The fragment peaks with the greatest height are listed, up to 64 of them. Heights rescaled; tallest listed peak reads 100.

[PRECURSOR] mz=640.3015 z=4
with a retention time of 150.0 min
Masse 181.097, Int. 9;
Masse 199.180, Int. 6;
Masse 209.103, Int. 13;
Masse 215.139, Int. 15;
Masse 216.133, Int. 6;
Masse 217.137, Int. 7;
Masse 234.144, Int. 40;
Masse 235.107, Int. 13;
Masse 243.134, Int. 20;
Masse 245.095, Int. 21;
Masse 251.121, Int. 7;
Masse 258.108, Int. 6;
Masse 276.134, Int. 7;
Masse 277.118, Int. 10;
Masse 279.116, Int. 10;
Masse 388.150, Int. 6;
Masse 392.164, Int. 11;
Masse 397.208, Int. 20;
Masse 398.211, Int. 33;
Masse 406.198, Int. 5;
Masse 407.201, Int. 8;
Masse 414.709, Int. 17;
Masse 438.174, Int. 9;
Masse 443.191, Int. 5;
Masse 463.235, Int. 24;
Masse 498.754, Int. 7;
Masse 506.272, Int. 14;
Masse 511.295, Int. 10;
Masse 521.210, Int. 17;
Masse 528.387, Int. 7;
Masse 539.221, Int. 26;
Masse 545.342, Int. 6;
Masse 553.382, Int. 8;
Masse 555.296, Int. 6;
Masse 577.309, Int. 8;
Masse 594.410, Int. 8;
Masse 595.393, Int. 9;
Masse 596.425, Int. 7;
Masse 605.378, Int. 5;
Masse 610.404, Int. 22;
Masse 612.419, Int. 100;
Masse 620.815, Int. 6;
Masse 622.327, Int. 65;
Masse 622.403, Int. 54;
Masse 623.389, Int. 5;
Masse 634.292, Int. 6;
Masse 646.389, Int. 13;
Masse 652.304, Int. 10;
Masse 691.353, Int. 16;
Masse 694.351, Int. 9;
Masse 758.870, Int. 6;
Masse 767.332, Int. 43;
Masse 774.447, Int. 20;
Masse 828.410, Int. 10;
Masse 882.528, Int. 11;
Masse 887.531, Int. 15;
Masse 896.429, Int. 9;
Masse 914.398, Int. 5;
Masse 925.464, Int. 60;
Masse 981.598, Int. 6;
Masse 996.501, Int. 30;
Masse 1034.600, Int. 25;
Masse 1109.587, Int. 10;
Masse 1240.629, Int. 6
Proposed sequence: HADNTIDFQEFMIAPHNAPSFR
How sure: near certain, 99%
Mods: none
Elemental formula: C114H164N32O34S
Monoisotopic mass: 2557.1808 Da
Precursor mass error: -1.5 ppm
Backbone bonds with an ion: 16 of 21
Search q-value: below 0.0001
From protein: Enolase 1 (eno1, Q8KB35)
Organism: Chlorobaculum tepidum
Residues whose order the peaks leave open: H1-A2, D3-N4, P19-R22
What each peak is: 925.46 y8; 767.33 b7; 996.50 y9; 539.22 b5; 463.24 y8^2+; 414.71 y7^2+; 521.21 b5-18; 691.35 y6; 506.27 y4; 209.10 b2; 828.41 y7; 1109.59 y10; 652.30 b6; 694.35 y12^2+; 438.17 b4; 896.43 y15^2+; 577.31 y5; 498.75 y9^2+; 620.82 y11^2+; 555.30 y10^2+; 758.87 y13^2+; 1240.63 y11; 634.29 b6-18; 406.20 y7-17^2+; 914.40 b8

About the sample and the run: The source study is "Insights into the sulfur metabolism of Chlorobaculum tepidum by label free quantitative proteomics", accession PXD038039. The sample was sourced from Chlorobaculum tepidum TLS. Sample details: material: whole cell lysate; time: 20 hours post incubation. Digestion: trypsin. The fragmentation method was HCD.